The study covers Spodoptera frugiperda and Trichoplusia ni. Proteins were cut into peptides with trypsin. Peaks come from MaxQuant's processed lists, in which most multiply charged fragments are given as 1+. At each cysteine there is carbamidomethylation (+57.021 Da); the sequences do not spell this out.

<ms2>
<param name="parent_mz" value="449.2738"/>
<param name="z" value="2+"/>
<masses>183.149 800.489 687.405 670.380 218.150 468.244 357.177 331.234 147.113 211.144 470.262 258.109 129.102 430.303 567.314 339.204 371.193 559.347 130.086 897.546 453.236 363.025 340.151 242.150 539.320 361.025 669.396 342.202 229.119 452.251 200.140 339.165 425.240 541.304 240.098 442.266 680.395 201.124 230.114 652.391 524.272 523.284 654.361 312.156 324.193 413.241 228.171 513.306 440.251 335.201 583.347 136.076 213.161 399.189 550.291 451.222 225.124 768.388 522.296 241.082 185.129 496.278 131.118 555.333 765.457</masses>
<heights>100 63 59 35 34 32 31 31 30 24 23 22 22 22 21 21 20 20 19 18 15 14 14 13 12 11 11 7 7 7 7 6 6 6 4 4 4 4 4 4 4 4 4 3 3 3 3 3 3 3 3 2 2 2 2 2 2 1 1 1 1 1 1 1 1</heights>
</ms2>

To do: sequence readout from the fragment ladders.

In neutral form, the 2+ precursor at m/z 449.2738 has a mass of 896.533 Da.

y ladder, read from the C-terminal end, beginning with water plus a proton (19.018):
y1 147.113: +128.095 = K
y2 218.150: +71.037 = A
y3 331.234: +113.084 = L/I
y4 430.303: +99.069 = V
y5 559.347: +129.044 = E
y6 687.405: +128.058 = Q
y7 800.489: +113.084 = L/I
From the final y ion to the full peptide (MH+): 97.05 = P

The b ladder begins at 1.007 (a proton) and is read from the N-terminus:
b2 211.144: +210.137 = perhaps L/I + P (order unknown)
b3 339.204: +128.060 = Q
b4 468.244: +129.040 = E
b5 567.314: +99.070 = V
b6 680.395: +113.081 = L/I
End of the b ladder to MH+ - H2O: 199.13 = perhaps A + K (order unknown)

So the match is PLQEVLAK, and its mass works out to 896.533 Da. Caveat: nothing in these steps tells L from I.

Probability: 99%
Assignments:
129.102: y1-H2O
130.086: y1-NH3
147.113: y1
183.149: a2
185.129: internal-LA
200.140: y2-H2O
201.124: y2-NH3
211.144: b2
213.161: internal-VL
218.150: y2
229.119: internal-EV
230.114: internal-QE-CO
240.098: internal-QE-H2O
242.150: internal-LQ
258.109: internal-QE
324.193: internal-EVL-H2O
331.234: y3
335.201: y6-H2O(2+)
339.165: internal-QEV-H2O
339.204: b3
342.202: internal-EVL
357.177: internal-QEV
371.193: internal-LQE
413.241: internal-EVLA
430.303: y4
440.251: a4
451.222: b4-NH3
468.244: b4
470.262: internal-LQEV
539.320: a5
550.291: b5-NH3
559.347: y5
567.314: b5
669.396: y6-H2O
670.380: y6-NH3
680.395: b6
687.405: y6
800.489: y7
897.546: p